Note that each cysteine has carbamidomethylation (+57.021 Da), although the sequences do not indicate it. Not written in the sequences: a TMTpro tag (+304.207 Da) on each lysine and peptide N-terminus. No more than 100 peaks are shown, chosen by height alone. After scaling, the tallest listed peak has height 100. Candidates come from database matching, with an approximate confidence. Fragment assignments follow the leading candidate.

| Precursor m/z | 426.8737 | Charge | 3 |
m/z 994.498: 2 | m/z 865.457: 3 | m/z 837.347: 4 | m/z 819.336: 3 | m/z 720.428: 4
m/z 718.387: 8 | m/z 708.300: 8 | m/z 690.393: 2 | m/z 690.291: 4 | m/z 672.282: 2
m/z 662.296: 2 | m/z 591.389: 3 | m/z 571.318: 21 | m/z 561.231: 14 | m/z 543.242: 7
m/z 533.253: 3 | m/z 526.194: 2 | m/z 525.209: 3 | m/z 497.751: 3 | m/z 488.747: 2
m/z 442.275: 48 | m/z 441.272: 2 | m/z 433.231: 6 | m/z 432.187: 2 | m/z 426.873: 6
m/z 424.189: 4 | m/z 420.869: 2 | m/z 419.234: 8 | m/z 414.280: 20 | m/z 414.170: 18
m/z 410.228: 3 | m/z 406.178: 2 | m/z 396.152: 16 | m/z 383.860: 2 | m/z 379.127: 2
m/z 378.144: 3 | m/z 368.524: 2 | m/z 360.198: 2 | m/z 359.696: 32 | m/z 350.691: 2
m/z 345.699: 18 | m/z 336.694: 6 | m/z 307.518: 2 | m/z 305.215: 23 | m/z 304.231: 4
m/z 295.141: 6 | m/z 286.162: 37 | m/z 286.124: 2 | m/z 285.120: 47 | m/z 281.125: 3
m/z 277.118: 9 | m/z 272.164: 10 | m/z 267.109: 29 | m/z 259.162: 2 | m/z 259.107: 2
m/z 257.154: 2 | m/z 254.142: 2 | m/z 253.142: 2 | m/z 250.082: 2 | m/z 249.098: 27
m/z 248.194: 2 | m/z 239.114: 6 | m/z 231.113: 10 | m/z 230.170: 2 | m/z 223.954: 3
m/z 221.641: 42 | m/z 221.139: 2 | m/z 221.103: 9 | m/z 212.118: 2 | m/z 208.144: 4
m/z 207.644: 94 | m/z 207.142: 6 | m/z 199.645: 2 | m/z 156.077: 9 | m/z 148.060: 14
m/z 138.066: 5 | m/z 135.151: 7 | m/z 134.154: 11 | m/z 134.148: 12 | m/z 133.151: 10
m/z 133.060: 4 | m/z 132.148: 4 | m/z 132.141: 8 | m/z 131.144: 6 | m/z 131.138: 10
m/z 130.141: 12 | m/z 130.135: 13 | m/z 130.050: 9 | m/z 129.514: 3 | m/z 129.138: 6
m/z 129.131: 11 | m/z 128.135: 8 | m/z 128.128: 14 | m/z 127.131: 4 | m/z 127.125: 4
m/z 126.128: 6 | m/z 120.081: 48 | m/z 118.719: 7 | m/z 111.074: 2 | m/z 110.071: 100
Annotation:
m/z 148.060: y1
m/z 285.120: y2
m/z 561.231: y4
m/z 708.300: y5
m/z 837.347: y6
m/z 442.275: b1
m/z 221.641: b1(2+)
m/z 571.318: b2
m/z 286.162: b2(2+)
m/z 718.387: b3
m/z 359.696: b3(2+)
m/z 865.457: b4
m/z 433.231: b4(2+)
m/z 994.498: b5
m/z 497.751: b5(2+)
m/z 130.050: y1-H2O
m/z 267.109: y2-H2O
m/z 396.152: y3-H2O
m/z 690.291: y5-H2O
m/z 819.336: y6-H2O
m/z 350.691: b3-H2O(2+)
m/z 488.747: b5-H2O(2+)
m/z 414.280: a1
m/z 690.393: a3
m/z 420.869: p-H2O(3+)
m/z 426.873: p(3+)
m/z 259.107: int EF-H2O
m/z 277.118: int EF
m/z 406.178: int EFF-H2O
m/z 424.189: int EFF
m/z 110.071: Imm-H
m/z 120.081: Imm-F
m/z 305.215: tag ion
m/z 126.128: reporter
m/z 127.125: reporter
m/z 127.131: reporter
m/z 128.128: reporter
m/z 128.135: reporter
m/z 129.131: reporter
m/z 129.138: reporter
m/z 130.135: reporter
m/z 130.141: reporter
m/z 131.138: reporter
m/z 131.144: reporter
m/z 132.141: reporter
m/z 132.148: reporter
m/z 133.151: reporter
m/z 134.148: reporter
m/z 134.154: reporter
m/z 135.151: reporter
m/z 111.074: Imm-H+i
m/z 286.124: y2+i
m/z 360.198: b3(2+)+i
Ranked matches: {"HEFFEHE": "95%"}
PTMs: only the fixed ones; Chemical formula: C53[13C]7H80N12[15N]2O17; Calculated mass: 1277.6001 Da; Bond coverage: 6 of 6; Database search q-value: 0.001; Species: Homo sapiens; Observed mass: 1277.599 Da; Peptide ends: one end was not made by the enzyme

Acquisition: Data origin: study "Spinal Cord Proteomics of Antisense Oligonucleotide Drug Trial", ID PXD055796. Sample species: Homo sapiens. Sample details: run type: fraction series; material: spinal cord tissue; extract: high-pH reversed-phase peptide fraction; fraction: 43. Digestion enzyme: trypsin. MS2 spectra: HCD, acquired on Orbitrap Astral.